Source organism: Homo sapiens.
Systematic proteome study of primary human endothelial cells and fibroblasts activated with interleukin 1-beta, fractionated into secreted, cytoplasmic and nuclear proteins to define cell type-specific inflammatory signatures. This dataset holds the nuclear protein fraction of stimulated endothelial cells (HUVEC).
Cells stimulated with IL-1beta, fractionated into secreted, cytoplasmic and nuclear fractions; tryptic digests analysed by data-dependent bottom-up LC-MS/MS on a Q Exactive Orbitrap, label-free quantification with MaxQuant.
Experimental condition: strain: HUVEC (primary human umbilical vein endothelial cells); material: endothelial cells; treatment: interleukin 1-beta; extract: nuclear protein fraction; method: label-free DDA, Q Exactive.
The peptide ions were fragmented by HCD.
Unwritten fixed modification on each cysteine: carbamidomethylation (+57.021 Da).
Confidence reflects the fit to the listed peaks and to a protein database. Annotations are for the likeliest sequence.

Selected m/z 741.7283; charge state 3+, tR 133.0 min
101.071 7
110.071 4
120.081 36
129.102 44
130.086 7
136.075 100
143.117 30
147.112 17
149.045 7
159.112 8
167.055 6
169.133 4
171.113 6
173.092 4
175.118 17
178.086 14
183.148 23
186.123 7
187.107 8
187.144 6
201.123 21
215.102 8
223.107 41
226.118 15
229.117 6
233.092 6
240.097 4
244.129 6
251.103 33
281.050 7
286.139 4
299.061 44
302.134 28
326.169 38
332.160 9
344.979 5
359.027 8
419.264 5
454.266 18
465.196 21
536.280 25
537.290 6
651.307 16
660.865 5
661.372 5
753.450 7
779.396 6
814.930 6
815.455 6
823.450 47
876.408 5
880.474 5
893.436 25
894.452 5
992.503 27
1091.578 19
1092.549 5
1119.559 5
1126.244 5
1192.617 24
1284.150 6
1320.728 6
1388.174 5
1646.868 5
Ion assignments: 536.280 (y4) | 651.307 (y5 +D) | 779.396 (y6 +K) | 893.436 (y7 +N) | 992.503 (y8 +V) | 1091.578 (y9 +V) | 1192.617 (y10 +T) | 1320.728 (y11 +K) | 660.865 (y11(2+)) | 823.450 (y14(2+) +PLD) | 251.103 (b2 +YS) | 465.196 (b4 +VD) | 876.408 (y7-NH3) | 537.290 (y9-H2O(2+)) | 814.930 (y14-NH3(2+)) | 233.092 (b2-H2O) | 332.160 (b3-H2O) | 223.107 (a2) | 159.112 (int. SV-CO) | 187.107 (int. SV) | 201.123 (int. TV) | 215.102 (int. VD) | 229.117 (int. DI) | 244.129 (int. DK) | 302.134 (int. SVD) | 326.169 (int. DIP) | 454.266 (int. PLDK) | 120.081 (immonium F) | 136.075 (immonium Y) | 661.372 (y11(2+)+i)
Candidate peptides:
- YSVDIPLDKTVVNKDVFRD: 99%
Formula: C100H159N25O32; Mass error: +2.1 ppm; Share of listed intensity explained: 63%; Bond coverage: 11 of 18; Residues the ladder does not order: Y1-S2, V3-D4, P6-D8, V16-D19